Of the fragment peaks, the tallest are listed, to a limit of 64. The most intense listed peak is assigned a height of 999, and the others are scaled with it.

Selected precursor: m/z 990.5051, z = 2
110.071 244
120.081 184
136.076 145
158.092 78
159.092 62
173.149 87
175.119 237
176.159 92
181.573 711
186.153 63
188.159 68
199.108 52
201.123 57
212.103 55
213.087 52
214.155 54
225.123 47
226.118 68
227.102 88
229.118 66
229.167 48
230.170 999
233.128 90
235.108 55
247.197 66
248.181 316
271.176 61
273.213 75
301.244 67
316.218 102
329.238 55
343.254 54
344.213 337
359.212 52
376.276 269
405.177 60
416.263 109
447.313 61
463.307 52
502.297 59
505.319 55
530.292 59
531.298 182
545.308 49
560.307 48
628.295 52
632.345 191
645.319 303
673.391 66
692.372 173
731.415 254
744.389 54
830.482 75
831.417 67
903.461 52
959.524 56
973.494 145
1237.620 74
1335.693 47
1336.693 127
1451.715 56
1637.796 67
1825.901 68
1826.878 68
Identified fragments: 175.12 [y1 +R] | 416.26 [y3 +QL] | 545.31 [y4 +E] | 692.37 [y5 +F] | 1335.69 [y12] | 344.21 [b1 +[+229.1629]-N] | 530.29 [b2 +W] | 645.32 [b3 +D] | 744.39 [b4 +V] | 831.42 [b5 +S] | 973.49 [b7 +AA] | 158.09 [y1-NH3] | 271.18 [y2-NH3] | 628.30 [b3-NH3] | 316.22 [a1] | 502.30 [a2] | 405.18 [internal FEQ] | 120.08 [immonium F] | 159.09 [immonium W] | 230.17 [cleaved tag]
Matches:
1. [+229.1629]-NWDVSAALSDFEQLR (prob. 99%)
Modified residues: a TMT 6/10/11-plex tag on the N-terminus; Chemical formula: C85[13C]4H135N22[15N]O28; Theoretical neutral mass: 1978.9951 Da; Intensity explained: 41%; Cleavages seen: 10 of 14; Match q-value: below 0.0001; Protein match: OTU domain-containing protein 7B (Otud7b, B2RUR8); Precursor neutral mass: 1978.996 Da; Order taken from the database: L8-D10, Q13-L14

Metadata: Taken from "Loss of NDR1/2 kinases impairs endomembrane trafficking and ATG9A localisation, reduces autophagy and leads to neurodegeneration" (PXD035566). The sample material stems from Mus musculus. The sample: strain: C57BL/6J background; material: hippocampus; time: postnatal day 20; extract: total proteome (phospho-enrichment flow-through), high-pH reversed-phase fraction; tmt mix: 5 control and 5 Ndr1/2 double knockout hippocampi; fraction: high-pH fraction 4. Proteins were proteolysed with trypsin. Mass spectrometer Orbitrap Eclipse, fragmentation HCD.